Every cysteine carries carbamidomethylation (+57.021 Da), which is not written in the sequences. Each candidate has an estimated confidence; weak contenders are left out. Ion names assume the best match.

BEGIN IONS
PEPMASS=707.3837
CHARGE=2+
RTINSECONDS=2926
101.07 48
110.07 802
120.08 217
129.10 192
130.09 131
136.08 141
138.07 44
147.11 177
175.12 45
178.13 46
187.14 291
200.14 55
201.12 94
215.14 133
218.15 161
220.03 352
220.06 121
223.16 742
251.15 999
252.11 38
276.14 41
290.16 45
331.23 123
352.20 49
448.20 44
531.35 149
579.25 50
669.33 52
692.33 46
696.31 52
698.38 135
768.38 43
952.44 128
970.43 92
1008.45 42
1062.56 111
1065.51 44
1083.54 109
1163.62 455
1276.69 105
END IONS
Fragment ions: 147.11 [y1 +K], 218.15 [y2 +A], 331.23 [y3 +L], 531.35 [y5 +SL], 1062.56 [y10], 1163.62 [y11 +T], 1276.69 [y12 +L], 251.15 [b2 +HL], 352.20 [b3 +T], 669.33 [b6 +TSE], 768.38 [b7 +V], 970.43 [b9 +DS], 1083.54 [b10 +L], 129.10 [y1-H2O], 130.09 [y1-NH3], 200.14 [y2-H2O], 201.12 [y2-NH3], 952.44 [b9-H2O], 1065.51 [b10-H2O], 223.16 [a2], 698.38 [precursor-H2O++], 187.14 [internal-LT-CO], 215.14 [internal-LT], 110.07 [H immonium]
Best match: HLTTSEVDSLLAK (99%)
Modifications: none
Formula: C61H104N16O22
Calculated monoisotopic mass: 1412.7511 Da
Mass error: +1.2 ppm
Explained intensity: 80%
Bond coverage: 10 of 12
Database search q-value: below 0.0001
Observed mass: 1412.753 Da

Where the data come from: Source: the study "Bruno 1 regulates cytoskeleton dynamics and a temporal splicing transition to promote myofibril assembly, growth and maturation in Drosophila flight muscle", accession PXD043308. The material is from Drosophila melanogaster. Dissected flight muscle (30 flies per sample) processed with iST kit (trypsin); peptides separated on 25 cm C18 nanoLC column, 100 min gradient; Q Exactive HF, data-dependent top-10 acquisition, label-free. Proteins were digested with trypsin. Fragment spectra were generated by HCD and measured on Q Exactive HF.